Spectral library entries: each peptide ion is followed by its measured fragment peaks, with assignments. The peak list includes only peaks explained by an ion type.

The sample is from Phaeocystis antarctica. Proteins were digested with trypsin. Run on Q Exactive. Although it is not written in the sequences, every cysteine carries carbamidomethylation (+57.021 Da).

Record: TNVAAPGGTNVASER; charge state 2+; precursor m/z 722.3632
987.485 (999) y10
216.098 (732) b2
315.165 (279) b3
1129.561 (180) y12
1058.520 (163) y11
386.204 (148) b4
494.247 (138) y10++
175.119 (116) y1
457.238 (88) b5
214.118 (71) int(NV)
171.112 (57) int(VA)
368.192 (53) b4-H2O
890.428 (51) y9
186.123 (34) int(NV-CO)
143.081 (34) int(AA)
169.097 (29) int(AP)
240.134 (28) int(AAP)
313.150 (28) int(PGGT)
462.229 (27) y4
102.055 (26) immonium E
970.455 (25) y10-NH3
429.244 (25) a5
285.154 (25) int(NVA)
369.177 (24) b4-NH3
358.209 (24) a4
440.218 (24) b5-NH3
141.102 (23) int(AP-CO)
198.086 (22) b2-H2O
242.149 (21) int(VAA)
287.136 (21) y2-NH3
155.080 (19) int(PG)
226.118 (17) int(APG)
199.071 (16) b2-NH3
115.087 (16) int(AA-CO)
Estimated confidence: 99%

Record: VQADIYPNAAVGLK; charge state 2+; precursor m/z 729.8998
228.134 (999) b2
769.454 (705) y8
136.076 (415) immonium Y
211.107 (374) b2-NH3
932.517 (370) y9
200.139 (357) a2
129.102 (323) y1-H2O
1231.661 (297) y12
354.177 (238) int(PNAA)
147.112 (226) y1
283.139 (218) int(PNA)
101.071 (217) immonium Q
416.286 (175) y4
130.086 (161) y1-NH3
299.170 (149) b3
317.218 (149) y3
414.197 (143) b4
315.128 (137) int(QAD)
487.321 (135) y5
1045.600 (119) y10
453.245 (111) int(PNAAV)
300.155 (110) int(ADI)
Estimated confidence: 99%

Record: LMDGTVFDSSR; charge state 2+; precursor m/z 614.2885
86.097 (999) immonium L/I
217.136 (510) a2
983.442 (353) y9
120.081 (314) immonium F
175.119 (288) y1
201.123 (180) int(TV)
349.184 (176) y3
868.415 (175) y8
104.053 (162) immonium M
611.277 (160) y5
710.350 (125) y6
811.406 (120) y7
245.131 (114) b2
159.078 (84) int(GT)
183.113 (84) int(TV-H2O)
332.158 (75) a3
141.066 (66) int(GT-H2O)
464.212 (65) y4
173.128 (64) int(TV-CO)
158.093 (56) y1-NH3
850.403 (53) y8-H2O
Estimated confidence: 99%

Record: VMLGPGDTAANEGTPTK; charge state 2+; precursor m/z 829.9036
203.121 (999) a2
231.115 (911) b2
345.213 (789) y3
629.799 (763) y13++
1315.605 (599) y14
817.402 (562) y8
888.434 (409) y9
270.107 (399) int(PGD)
989.489 (382) y10
1258.591 (374) y13
658.308 (340) y14++
129.102 (328) y1-H2O
1161.537 (307) y12
147.112 (284) y1
327.129 (257) int(GPGD)
503.279 (249) y5
746.370 (223) y7
799.402 (136) y8-H2O
155.081 (127) int(GP)
327.201 (105) y3-H2O
1428.685 (104) y15
302.151 (101) int(MLG)
446.260 (98) y4
130.085 (97) y1-NH3
621.289 (91) y13-NH3++
212.102 (79) int(GPG)
344.197 (77) b3
127.086 (75) int(GP-CO)
171.112 (61) int(LG)
199.109 (58) int(TP)
Estimated confidence: 99%